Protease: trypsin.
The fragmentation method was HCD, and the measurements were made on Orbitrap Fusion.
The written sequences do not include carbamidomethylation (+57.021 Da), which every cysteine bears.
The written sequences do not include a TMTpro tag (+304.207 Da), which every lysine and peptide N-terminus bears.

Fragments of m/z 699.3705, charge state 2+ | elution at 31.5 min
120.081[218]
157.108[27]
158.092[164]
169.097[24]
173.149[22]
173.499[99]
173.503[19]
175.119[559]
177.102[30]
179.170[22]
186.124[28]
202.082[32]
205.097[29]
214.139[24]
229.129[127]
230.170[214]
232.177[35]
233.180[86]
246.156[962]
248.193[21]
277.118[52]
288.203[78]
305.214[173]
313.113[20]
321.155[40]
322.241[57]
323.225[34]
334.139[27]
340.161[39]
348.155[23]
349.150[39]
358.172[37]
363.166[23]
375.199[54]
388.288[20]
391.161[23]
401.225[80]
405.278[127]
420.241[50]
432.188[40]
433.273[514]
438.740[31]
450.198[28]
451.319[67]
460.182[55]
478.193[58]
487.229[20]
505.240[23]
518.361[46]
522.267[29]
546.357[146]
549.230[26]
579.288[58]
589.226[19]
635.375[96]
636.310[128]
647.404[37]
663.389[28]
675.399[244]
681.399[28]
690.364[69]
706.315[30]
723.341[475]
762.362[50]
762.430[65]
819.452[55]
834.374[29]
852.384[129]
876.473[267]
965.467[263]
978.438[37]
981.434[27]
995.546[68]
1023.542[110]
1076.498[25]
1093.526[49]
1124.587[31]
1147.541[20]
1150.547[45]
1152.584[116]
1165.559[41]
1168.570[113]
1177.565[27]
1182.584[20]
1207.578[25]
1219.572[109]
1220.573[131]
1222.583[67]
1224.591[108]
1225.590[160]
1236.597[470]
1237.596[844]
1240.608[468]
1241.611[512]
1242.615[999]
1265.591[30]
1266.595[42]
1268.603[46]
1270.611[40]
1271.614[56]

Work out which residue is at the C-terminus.
R = arginine.

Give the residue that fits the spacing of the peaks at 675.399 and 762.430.
For a gap of 87.031, the match is serine (S), with residue mass 87.032.

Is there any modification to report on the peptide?
No, there is none to report.

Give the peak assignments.
175.119 y1 | 246.156 y2 | 375.199 y3 | 522.267 y4 | 579.288 y5 | 636.310 y6 | 723.341 y7 | 852.384 y8 | 965.467 y9 | 433.273 b1 | 546.357 b2 | 675.399 b3 | 762.430 b4 | 819.452 b5 | 876.473 b6 | 1023.542 b7 | 1152.584 b8 | 157.108 y1-H2O | 158.092 y1-NH3 | 229.129 y2-NH3 | 358.172 y3-NH3 | 505.240 y4-NH3 | 706.315 y7-NH3 | 834.374 y8-H2O | 405.278 a1 | 518.361 a2 | 647.404 a3 | 995.546 a7 | 1124.587 a8 | 690.364 prec-H2O 2+ | 177.102 int. GF-CO | 202.082 int. SGG | 205.097 int. GF | 277.118 int. FE | 334.139 int. GFE | 348.155 int. FEA | 349.150 int. SGGF | 391.161 int. GGFE | 120.081 imm. F | 305.214 tag ion

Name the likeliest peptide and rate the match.
QLESGGFEAR, 0.99

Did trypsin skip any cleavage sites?
None were missed.

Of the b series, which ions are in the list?
b1, b2, b3, b4, b5, b6, b7 and b8.

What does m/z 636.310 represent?
For m/z 636.310, the assignment is y6: the last 6 residues (GGFEAR), charge 1+.